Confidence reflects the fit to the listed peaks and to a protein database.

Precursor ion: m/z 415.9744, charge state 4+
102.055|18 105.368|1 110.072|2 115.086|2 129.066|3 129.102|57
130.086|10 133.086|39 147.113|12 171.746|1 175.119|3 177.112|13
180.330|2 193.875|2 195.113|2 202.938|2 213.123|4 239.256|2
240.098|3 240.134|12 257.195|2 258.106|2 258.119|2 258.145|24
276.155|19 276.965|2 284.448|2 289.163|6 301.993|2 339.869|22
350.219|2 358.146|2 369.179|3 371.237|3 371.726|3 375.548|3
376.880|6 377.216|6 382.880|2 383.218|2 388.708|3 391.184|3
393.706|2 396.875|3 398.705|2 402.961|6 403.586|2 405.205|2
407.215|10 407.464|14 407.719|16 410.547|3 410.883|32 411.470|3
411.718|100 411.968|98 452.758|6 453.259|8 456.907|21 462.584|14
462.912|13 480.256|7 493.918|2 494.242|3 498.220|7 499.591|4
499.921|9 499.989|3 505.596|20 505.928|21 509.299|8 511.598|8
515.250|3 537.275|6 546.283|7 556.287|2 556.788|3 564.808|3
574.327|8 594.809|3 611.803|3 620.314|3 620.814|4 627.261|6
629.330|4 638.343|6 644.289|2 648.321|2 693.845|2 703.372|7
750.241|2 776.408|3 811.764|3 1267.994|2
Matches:
1. KEQEELKKKEDEK: 0.99
Mods: none
Formula: C70H121N19O27
Calculated monoisotopic mass: 1659.8679 Da
Mass error: +0.3 ppm
Explained intensity: 59%
Bonds covered: 11 of 12
Protein match: U2 snRNP-associated SURP motif-containing protein (U2SURP, O15042)
Location: 99-111
Observed mass: 1659.868 Da
Stretches of unproven order: K9-E10
Annotated peaks: 411.72 [precursor-NH3^4+] | 411.97 [precursor-NH3^4+ isotope] | 129.10 [y_1-H2O] | 258.15 [b_2] | 339.87 [y_8^3+] | 505.93 [b_12^3+ isotope] | 505.60 [b_12^3+] | 276.16 [y_2] | 102.06 [Imm-E] | 462.58 [b_11^3+] | 240.13 [b_2-H2O] | 147.11 [y_1] | 130.09 [y_1-NH3] | 509.30 [y_8^2+] | 511.60 [y_12^3+] | 498.22 [b_4-NH3] | 627.26 [b_5-NH3] | 452.76 [y_7^2+] | 638.34 [y_10^2+] | 629.33 [y_10-H2O^2+] | 411.47 [precursor-H2O^4+] | 564.81 [y_9-H2O^2+] | 369.18 [b_3-NH3] | 391.18 [y_3] | 388.71 [y_6^2+] | 776.41 [y_6] | 515.25 [b_4] | 648.32 [y_5] | 644.29 [b_5] | 382.88 [y_9^3+]

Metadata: This one is from Homo sapiens. Experimental condition: strain: HEK293T; medium: DMEM with 10% fetal calf serum and 2 mM glutamine; method: Q Exactive, HCD, label-free. The digestion used trypsin. Dissociation method: HCD.